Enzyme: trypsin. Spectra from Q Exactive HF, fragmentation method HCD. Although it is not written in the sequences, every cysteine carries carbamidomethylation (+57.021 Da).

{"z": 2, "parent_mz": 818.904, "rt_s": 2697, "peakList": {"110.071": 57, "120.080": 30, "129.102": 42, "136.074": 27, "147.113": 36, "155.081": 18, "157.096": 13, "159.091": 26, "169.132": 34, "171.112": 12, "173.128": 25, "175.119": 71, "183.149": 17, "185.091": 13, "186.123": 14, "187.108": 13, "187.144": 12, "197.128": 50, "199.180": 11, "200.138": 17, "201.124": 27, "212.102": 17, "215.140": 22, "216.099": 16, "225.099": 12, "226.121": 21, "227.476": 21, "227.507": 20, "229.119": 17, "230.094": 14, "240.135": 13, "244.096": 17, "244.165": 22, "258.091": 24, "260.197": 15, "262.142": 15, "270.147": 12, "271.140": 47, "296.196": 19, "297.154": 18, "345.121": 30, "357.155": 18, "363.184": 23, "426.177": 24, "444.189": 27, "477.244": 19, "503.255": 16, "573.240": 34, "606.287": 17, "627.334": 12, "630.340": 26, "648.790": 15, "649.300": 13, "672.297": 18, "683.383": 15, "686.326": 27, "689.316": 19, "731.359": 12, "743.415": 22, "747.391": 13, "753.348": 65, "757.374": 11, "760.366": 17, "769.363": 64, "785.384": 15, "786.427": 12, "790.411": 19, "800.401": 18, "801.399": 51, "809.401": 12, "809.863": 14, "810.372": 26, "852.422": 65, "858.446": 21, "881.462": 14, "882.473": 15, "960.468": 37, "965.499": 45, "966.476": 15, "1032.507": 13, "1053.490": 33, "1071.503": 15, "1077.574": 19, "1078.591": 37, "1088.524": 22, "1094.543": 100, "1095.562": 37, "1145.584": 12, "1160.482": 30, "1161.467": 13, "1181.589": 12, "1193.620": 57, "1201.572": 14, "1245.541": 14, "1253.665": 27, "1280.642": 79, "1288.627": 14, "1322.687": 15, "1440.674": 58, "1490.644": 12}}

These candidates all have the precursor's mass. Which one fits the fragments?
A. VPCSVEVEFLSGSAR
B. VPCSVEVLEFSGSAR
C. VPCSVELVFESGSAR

C.

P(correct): 99%
Peak annotations: 1094.543 y10 | 1280.642 y12 | 175.119 y1 | 753.348 y7 | 852.422 y8 | 769.363 y14++ | 1440.674 y13 | 1193.620 y11 | 197.128 b2 | 965.499 y9 | 169.132 a2 | 345.121 internal-PCS | 120.080 Imm-F | 444.189 b4 | 426.177 b4-H2O | 477.244 y5 | 672.297 b6 | 357.155 b3 | 606.287 y6 | 760.366 y14-H2O++ | 216.099 internal-GSA | 785.384 b7